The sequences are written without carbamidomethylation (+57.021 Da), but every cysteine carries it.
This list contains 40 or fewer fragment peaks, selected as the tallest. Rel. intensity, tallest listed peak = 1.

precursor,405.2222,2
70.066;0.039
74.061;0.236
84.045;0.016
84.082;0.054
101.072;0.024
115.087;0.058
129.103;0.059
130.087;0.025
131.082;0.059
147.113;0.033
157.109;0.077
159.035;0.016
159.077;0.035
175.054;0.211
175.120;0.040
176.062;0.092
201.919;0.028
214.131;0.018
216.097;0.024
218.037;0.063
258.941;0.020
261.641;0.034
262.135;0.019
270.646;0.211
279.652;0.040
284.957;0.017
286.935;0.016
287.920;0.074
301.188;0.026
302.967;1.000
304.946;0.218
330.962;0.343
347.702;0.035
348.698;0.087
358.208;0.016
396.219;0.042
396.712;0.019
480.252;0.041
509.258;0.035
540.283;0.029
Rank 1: GRHTGPGK
Reliability: 90%
Mods: none
Elemental formula: C33H56N14O10
Intensity explained: 17%
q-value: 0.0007
From protein: Ribosomal protein L19 (Esi_0024_0173, D8LJA8)
Location: 73-80
Species: Ectocarpus siliculosus
Measured neutral mass: 808.430 Da
Stretches of unproven order: G1-R2, H3-T4, P6-G7
Matched peaks: 74.061 is imm(T), 129.103 is y1-H2O, 84.082 is imm(K-NH3), 396.219 is p-H2O^2, 70.066 is imm(P), 509.258 is b5, 147.113 is y1, 301.188 is y3, 130.087 is y1-NH3, 396.712 is p-NH3^2, 214.131 is b2, 358.208 is y4

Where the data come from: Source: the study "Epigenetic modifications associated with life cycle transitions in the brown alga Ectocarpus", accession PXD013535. Species sampled: Ectocarpus siliculosus. Sample conditions: strain: Ec32; material: histones from isolated nuclei; extract: acid-extracted histones, SDS-PAGE gel band, protease digest. Proteins were subjected to digestion with trypsin. Mass spectrometer Q Exactive HF-X, fragmentation HCD.